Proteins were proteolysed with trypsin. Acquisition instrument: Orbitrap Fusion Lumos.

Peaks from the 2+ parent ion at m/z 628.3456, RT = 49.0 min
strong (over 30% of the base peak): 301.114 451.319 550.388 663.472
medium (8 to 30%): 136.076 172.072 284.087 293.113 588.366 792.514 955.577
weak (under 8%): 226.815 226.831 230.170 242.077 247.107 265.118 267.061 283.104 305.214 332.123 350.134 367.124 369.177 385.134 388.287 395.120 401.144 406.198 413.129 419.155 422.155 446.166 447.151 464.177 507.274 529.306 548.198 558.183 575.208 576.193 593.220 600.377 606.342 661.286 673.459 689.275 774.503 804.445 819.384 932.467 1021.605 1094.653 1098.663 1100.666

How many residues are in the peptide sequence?
Its length is 8 residues.

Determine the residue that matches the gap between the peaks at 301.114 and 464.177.
The observed gap, 163.063, agrees with the residue mass of tyrosine (Y), 163.063.

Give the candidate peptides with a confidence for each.
NGEYEIVK[TMTpro]
Probability correct: 0.99

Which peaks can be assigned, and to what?
y_1 +K[TMTpro] (451.319), y_2 +V (550.388), y_3 +I (663.472), y_4 +E (792.514), y_5 +Y (955.577), b_2 +NG (172.072), b_3 +E (301.114), b_4 +Y (464.177), b_5 +E (593.220), y_4-H2O (774.503), b_3-H2O (283.104), b_3-NH3 (284.087), b_4-H2O (446.166), b_4-NH3 (447.151), b_5-H2O (575.208), b_5-NH3 (576.193), b_6-NH3 (689.275), internal-EY-CO (265.118), internal-EY (293.113), internal-GEY-H2O (332.123), internal-GEY (350.134), internal-YEI (406.198), internal-EYE (422.155), imm Y (136.076), tag ion (305.214)